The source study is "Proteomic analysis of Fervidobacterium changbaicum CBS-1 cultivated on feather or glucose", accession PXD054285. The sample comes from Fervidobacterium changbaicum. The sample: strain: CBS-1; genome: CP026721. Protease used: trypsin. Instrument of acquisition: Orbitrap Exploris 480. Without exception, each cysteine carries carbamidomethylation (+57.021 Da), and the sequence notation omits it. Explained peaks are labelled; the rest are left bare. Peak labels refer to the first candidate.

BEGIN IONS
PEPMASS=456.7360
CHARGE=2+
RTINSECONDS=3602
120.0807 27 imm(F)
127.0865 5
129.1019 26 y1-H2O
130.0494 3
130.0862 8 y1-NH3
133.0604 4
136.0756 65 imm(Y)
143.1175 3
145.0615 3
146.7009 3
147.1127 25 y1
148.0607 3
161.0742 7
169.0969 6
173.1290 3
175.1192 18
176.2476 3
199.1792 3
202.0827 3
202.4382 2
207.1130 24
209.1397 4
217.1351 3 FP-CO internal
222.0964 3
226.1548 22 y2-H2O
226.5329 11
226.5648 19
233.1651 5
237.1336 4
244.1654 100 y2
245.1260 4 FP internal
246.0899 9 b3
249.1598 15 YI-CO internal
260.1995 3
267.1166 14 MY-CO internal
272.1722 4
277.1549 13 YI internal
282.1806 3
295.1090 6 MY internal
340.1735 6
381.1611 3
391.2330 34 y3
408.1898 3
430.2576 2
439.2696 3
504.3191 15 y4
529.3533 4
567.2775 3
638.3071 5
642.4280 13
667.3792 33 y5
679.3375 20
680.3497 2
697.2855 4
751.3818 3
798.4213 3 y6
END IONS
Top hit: GGMYIFPK
Confidence in the match: confident
Monoisotopic mass: 911.4575 Da
From protein: Peptide ABC transporter substrate-binding protein (CBS1_06675, A0ABX5QSF3)
Precursor neutral mass: 911.457 Da
Residues the ladder does not order: none